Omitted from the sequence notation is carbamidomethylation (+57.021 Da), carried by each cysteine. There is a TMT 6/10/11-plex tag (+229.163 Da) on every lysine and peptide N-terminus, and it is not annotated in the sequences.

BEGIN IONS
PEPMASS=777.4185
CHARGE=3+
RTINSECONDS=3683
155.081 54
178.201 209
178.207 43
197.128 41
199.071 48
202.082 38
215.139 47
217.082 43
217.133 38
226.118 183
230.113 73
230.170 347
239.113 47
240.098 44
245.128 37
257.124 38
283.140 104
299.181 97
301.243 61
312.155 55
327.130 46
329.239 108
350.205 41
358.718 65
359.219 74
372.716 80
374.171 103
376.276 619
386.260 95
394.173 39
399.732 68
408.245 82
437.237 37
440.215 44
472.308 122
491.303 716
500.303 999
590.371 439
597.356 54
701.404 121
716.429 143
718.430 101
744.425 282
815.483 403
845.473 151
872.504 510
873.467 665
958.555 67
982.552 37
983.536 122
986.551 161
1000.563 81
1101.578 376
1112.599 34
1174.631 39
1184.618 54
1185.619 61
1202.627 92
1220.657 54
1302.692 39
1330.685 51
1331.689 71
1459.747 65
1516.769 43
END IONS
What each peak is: 376.276 (y1); 491.303 (y2); 590.371 (y3); 718.430 (y4); 815.483 (y5); 408.245 (y5^2+); 872.504 (y6); 1000.563 (y7); 329.239 (b1); 386.260 (b2); 500.303 (b3); 597.356 (b4); 744.425 (b5); 873.467 (b6); 986.551 (b7); 1101.578 (b8); 1202.627 (b9); 1330.685 (b10); 701.404 (y4-NH3); 399.732 (y5-NH3^2+); 982.552 (y7-H2O); 983.536 (y7-NH3); 1184.618 (b9-H2O); 301.243 (a1); 472.308 (a3); 716.429 (a5); 845.473 (a6); 958.555 (a7); 1174.631 (a9); 1302.692 (a10); 155.081 (int. GP); 199.071 (int. DT-H2O); 217.082 (int. DT); 217.133 (int. PF-CO); 226.118 (int. PQ); 230.113 (int. TQ); 245.128 (int. PF); 257.124 (int. QQ); 283.140 (int. QGP); 374.171 (int. PFE); 440.215 (int. PQVD); 230.170 (whole tag); 1185.619 (b9-H2O isotope); 1331.689 (b10 isotope)
Possible peptides: {"VGNPFELDTQQGPQVDK": "very strong"}
Mods: only the fixed ones; Monoisotopic mass: 2329.2320 Da; Precursor neutral mass: 2329.234 Da; Order taken from the database: none

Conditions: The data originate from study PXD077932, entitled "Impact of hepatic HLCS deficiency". Species sampled: Mus musculus. Conditions of this sample: run type: fraction series; material: liver; genotype: Hlcs floxed; time: 24 h fasted; tmt mix: eGFP-injected control and iCre-injected Hlcs liver knockout; fraction: 3. Digest: trypsin. Peptides were fragmented with HCD and the spectra were recorded on Orbitrap Fusion Lumos.